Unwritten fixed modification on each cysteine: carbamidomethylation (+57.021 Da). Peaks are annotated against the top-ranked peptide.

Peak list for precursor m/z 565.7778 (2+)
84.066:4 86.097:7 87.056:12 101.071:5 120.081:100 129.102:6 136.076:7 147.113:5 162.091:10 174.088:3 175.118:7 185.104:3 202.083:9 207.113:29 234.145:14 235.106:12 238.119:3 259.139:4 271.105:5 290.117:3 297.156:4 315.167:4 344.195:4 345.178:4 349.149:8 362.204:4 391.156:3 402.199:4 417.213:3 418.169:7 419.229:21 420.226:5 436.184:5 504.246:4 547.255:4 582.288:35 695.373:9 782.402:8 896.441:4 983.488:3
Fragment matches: Imm-F 120.081 | y5 582.288 | a2 207.113 | y4 419.229 | y2 234.145 | Imm-N 87.056 | b2 235.106 | int(SN) 202.083 | y6 695.373 | b3 349.149 | y7 782.402 | Imm-Y 136.076 | b4-H2O 418.169 | Imm-L/I 86.097 | y1-H2O 129.102 | y1 147.113 | b4 436.184 | Imm-Q 101.071 | y8 896.441 | y3-H2O 344.195 | y3-NH3 345.178 | y3 362.204 | int(NSI) 315.167 | y4-NH3 402.199 | int(NSI-H2O) 297.156 | int(SN-CO) 174.088 | y9 983.488
Sequence: FSNSIYGQSK
Match probability: 99%
Mods: none | Formula: C50H75N13O17 | Precursor mass error: +0.6 ppm | Source protein: Capsular polysaccharide biosynthesis protein Cps4K (cps4K, A0A0H2UNG2) | Position in protein: 116-125 | Stretches of unproven order: none

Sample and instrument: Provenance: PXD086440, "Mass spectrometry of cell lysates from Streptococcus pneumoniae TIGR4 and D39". The study covers Streptococcus pneumoniae TIGR4 and Streptococcus pneumoniae D39. Sample conditions: strain: TIGR4; genotype: wild type; material: cell lysate; extract: size-exclusion fractions 4-5, >10 kDa, SDS-PAGE band. Digested with trypsin. Instrument for these spectra: Q Exactive HF.